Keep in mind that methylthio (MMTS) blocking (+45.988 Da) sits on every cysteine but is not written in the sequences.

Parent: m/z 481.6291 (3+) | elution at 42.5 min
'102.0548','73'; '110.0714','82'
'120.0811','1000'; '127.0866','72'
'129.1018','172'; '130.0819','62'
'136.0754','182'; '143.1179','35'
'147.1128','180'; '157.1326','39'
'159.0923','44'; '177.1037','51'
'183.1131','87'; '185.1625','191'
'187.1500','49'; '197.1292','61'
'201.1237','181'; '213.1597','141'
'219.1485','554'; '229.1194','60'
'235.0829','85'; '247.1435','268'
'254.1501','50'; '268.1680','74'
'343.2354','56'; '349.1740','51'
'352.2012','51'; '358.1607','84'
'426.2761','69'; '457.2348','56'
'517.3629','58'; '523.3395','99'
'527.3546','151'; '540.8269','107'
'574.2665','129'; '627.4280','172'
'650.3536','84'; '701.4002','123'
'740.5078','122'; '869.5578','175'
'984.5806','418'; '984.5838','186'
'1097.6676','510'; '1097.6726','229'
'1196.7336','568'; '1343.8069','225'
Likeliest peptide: VFVLDELKRPVK
ID confidence: 0.99
Chemical formula: C68H115N17O17
Precursor mass error: -0.1 ppm
Bonds covered: 9 of 11
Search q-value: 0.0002
Neutral mass: 1441.865 Da
Order not fixed by the main ion series: K8-R9, P10-V11
Fragment matches: immonium E = 102.0548; immonium F = 120.0811; y(1)-H2O = 129.1018; y(1) = 147.1128; int PV = 197.1292; int LD-CO = 201.1237; int VL = 213.1597; a(2) = 219.1485; int LD = 229.1194; b(2) = 247.1435; y(3) = 343.2354; int LDE = 358.1607; y(7)-H2O²⁺ = 426.2761; y(9)-NH3²⁺ = 540.8269; y(5) = 627.4280; y(6) = 740.5078; y(7) = 869.5578; y(8) = 984.5838; y(9) = 1097.6676; y(10) = 1196.7336; y(11) = 1343.8069

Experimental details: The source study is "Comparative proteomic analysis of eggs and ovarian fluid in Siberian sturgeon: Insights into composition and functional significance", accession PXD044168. Species: Acipenser baerii. Digestion enzyme: trypsin. What were the spectra measured on? Orbitrap Exploris 480.